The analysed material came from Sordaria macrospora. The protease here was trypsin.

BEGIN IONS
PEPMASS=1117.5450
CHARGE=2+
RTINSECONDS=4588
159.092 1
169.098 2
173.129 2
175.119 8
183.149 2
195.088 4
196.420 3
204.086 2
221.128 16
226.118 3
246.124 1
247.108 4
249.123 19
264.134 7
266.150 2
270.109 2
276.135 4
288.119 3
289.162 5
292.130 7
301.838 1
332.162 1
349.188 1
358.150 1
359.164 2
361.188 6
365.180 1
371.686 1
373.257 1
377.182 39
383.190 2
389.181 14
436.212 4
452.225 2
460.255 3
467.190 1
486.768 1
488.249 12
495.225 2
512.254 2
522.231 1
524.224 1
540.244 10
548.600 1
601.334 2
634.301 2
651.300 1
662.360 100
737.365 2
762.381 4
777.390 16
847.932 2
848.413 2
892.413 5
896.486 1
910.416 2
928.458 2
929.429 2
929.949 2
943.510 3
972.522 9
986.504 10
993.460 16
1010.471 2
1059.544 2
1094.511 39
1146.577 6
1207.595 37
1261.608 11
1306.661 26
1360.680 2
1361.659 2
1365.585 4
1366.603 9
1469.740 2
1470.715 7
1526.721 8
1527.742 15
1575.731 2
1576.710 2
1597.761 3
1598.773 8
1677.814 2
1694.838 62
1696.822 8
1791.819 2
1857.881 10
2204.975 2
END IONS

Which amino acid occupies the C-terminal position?
Arginine (R).

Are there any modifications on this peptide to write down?
No modification to report.

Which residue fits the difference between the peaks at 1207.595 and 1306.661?
Observed 99.066, residue mass 99.068, matched to valine (V).

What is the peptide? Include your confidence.
TFQYPAGYVLTTDDPLYNR 0.99

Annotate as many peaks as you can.
y1 175.119; y2 289.162; y3 452.225; y5 662.360; y6 777.390; y7 892.413; y8 993.460; y9 1094.511; y10 1207.595; y11 1306.661; y12 1469.740; y15 1694.838; y15++ 847.932; y16 1857.881; b2 249.123; b3 377.182; b4 540.244; y15-NH3 1677.814; b4-H2O 522.231; b8-H2O 910.416; b9-NH3 1010.471; a2 221.128; a3 349.188; int PA 169.098; int PAG 226.118; int QY-CO 264.134; int FQ 276.135; int QY 292.130; int YPA 332.162; int QYP 389.181; int PLYN 488.249; int PAGYVL 601.334